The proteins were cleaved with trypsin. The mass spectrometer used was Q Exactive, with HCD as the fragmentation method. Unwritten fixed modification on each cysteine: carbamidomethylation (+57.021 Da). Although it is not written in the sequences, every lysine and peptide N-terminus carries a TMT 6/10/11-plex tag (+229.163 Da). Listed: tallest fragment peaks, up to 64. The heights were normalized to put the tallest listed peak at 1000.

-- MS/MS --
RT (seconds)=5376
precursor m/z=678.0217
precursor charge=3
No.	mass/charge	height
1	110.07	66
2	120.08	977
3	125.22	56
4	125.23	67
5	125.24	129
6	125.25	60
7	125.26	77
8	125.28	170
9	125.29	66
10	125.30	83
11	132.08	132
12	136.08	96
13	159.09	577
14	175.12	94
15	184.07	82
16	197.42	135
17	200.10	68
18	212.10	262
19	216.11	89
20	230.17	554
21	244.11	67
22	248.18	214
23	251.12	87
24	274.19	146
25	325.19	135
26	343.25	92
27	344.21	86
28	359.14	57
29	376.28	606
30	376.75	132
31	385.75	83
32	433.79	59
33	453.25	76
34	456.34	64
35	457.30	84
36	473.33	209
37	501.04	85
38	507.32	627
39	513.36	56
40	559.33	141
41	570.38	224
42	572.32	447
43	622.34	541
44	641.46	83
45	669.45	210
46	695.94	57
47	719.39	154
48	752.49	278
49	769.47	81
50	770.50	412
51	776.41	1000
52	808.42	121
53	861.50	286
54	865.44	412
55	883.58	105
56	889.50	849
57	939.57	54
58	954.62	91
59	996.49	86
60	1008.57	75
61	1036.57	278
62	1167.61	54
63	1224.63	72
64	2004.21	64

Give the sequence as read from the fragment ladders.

Precursor: m/z 678.0217; charge: 3+; neutral mass: 2031.043 Da.

y series, read from the C-terminus, starting from water plus a proton (19.018):
y1 376.28: +357.26 = K(+229.16)
y2 507.32: +131.04 = M
y3 622.34: +115.02 = D
y4 808.42: +186.08 = W
y5 865.44: +57.02 = G
y6 996.49: +131.05 = M
Intact peptide (MH+) less the final y ion: 1035.56 = residues left unassigned

b ions in order from the N-terminus, measured from a proton (1.007):
b1 344.21: +343.20 = N with the terminal +229.16
b2 457.30: +113.09 = L/I
b3 572.32: +115.02 = D
b4 719.39: +147.07 = F
b5 776.41: +57.02 = G
b6 889.50: +113.09 = L/I
b7 1036.57: +147.07 = F
b8 1167.61: +131.04 = M
b9 1224.63: +57.02 = G

Answer: the peptide is NLDFGLFMGWDMK, with calculated mass 2031.036 Da. Caveat: nothing in these steps tells L from I.

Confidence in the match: near certain
Annotated peaks: 120.08 [Imm-F], 159.09 [Imm-W], 216.11 [int(GW-CO)], 230.17 [cleaved tag], 244.11 [int(GW)], 344.21 [b1], 359.14 [int(GWD)], 376.28 [y1], 457.30 [b2], 507.32 [y2], 572.32 [b3], 622.34 [y3], 719.39 [b4], 776.41 [b5], 808.42 [y4], 861.50 [a6], 865.44 [y5], 889.50 [b6], 996.49 [y6], 1008.57 [a7], 1036.57 [b7], 1167.61 [b8], 1224.63 [b9]